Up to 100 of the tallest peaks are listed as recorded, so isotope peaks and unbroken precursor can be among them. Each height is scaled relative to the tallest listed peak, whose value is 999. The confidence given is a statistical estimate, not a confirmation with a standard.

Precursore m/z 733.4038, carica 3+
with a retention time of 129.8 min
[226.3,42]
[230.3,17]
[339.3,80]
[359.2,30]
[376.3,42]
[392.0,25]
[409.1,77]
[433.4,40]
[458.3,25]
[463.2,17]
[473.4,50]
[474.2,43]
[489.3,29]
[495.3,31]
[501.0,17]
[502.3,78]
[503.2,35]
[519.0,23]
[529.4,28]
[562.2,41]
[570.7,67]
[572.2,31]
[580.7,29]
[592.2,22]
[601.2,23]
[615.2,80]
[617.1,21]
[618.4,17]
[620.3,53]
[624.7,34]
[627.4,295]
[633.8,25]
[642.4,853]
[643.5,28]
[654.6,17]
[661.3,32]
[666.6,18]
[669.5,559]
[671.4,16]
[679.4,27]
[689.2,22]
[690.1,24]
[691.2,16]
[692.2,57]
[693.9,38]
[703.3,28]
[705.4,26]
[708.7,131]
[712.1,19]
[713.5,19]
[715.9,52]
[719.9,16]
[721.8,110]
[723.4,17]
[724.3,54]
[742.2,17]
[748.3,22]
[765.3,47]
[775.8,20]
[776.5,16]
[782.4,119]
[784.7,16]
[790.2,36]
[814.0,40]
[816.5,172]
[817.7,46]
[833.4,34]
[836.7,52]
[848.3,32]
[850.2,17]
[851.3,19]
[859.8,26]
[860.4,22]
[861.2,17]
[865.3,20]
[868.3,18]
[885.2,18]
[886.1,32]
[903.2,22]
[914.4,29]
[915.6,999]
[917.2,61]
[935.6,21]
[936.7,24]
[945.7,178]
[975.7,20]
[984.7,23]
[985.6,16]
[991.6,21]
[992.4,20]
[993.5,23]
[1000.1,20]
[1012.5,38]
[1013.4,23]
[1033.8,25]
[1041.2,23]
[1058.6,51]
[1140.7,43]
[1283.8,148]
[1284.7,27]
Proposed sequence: [+229.1629]-ENFPVVPQLYLPYPHR
Confidence in the match: secure, 99%
Theoretical neutral mass: 2197.1887 Da; Precursor mass error: +0.4 ppm; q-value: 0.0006; Protein: ATP-grasp domain-containing protein (PAPYR_3956, A0ABQ8UL09); Position in protein: 127-142; Precursor neutral mass: 2197.190 Da; Stretches of unproven order: N2-F3, P4-V5, P7-Q8, Y13-R16
Fragment assignments: 915.6 b6, 642.4 y10++, 669.5 y5, 627.4 b9++, 945.7 y7, 816.5 b5, 1283.8 y10, 708.7 b10++, 782.4 y6, 692.2 y11++, 620.3 b3, 1058.6 y8, 1140.7 b8, 790.2 y13++, 572.2 y4, 359.2 b1, 1284.7 y10 M+1

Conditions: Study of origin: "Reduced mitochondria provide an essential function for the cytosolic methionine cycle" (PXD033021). This one is from Paratrimastix pyriformis. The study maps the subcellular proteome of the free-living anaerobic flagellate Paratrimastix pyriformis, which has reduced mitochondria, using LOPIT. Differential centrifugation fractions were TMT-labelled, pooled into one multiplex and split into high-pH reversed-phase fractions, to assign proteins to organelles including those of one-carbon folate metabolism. Conditions of this sample: material: cells; tmt channels: differential centrifugation subcellular fractions (LOPIT). Proteins were digested with trypsin. Instrument used: Orbitrap Fusion. Fragmentation used: CID. Fragment m/z values are accurate only to about 0.5.